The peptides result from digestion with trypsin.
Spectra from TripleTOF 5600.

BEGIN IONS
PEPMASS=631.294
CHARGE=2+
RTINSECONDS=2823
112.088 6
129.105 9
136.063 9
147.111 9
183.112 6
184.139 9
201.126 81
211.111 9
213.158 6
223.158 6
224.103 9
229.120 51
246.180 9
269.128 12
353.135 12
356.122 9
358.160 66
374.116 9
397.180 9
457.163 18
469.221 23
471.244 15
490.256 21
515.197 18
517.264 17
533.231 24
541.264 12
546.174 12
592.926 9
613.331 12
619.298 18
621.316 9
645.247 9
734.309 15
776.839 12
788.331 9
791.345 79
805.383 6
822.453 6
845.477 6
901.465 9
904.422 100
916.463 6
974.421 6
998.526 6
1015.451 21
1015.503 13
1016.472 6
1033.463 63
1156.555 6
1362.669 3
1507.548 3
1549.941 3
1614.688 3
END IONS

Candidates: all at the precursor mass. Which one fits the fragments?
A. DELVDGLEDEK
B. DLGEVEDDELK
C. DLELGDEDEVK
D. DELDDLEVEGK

Pick C, DLELGDEDEVK. Series b and y, matched ions: 3 for A, 4 for B, 11 for C and 3 for D.

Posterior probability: 99%
Explained peaks: 904.422: y8; 201.126: a2; 791.345: y7; 358.160: b3; 1033.463: y9; 229.120: b2; 1015.451: y9-H2O; 490.256: y4; 619.298: y5; 471.244: b4; 734.309: y6; 147.111: y1; 211.111: b2-H2O; 246.180: y2; 374.116: int. EDE